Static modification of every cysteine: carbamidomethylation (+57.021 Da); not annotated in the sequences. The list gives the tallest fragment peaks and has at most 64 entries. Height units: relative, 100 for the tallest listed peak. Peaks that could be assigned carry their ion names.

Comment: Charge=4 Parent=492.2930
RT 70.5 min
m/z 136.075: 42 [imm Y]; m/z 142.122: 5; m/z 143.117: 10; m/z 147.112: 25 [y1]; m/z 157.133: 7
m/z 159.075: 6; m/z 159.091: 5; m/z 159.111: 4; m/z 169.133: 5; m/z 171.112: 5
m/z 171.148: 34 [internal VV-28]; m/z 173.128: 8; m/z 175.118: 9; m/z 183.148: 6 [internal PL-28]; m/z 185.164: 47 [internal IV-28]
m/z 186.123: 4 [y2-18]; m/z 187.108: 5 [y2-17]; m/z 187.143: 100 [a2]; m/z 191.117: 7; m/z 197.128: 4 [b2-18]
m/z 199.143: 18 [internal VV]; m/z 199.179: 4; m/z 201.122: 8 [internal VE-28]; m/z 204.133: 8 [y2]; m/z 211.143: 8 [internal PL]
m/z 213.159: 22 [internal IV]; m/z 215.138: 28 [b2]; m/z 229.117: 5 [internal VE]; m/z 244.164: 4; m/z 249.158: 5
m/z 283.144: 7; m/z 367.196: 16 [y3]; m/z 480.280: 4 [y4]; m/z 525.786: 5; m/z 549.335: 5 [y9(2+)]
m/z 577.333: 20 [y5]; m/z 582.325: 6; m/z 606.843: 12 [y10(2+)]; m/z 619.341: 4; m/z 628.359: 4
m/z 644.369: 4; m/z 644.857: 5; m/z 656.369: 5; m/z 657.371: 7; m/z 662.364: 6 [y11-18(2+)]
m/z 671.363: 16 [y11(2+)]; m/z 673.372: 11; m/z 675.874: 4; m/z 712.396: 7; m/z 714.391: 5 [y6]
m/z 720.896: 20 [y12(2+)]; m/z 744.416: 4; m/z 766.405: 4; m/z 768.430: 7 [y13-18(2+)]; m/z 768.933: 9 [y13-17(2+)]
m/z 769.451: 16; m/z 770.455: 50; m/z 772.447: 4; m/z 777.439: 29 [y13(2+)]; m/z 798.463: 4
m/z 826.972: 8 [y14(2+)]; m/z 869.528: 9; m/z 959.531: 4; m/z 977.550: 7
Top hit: TIVVLVEDRVKHPLYGK
Reliability: confident
Theoretical neutral mass: 1965.1411 Da; Mass error: +0.9 ppm; Share of listed intensity explained: 67%; Bond coverage: 13 of 16; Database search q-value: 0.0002

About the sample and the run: Conditions of this sample: organism: Homo sapiens; material: dental calculus (archaeological). The peptides result from digestion with trypsin. Tandem mass spectra were obtained on Q Exactive Plus by means of HCD fragmentation.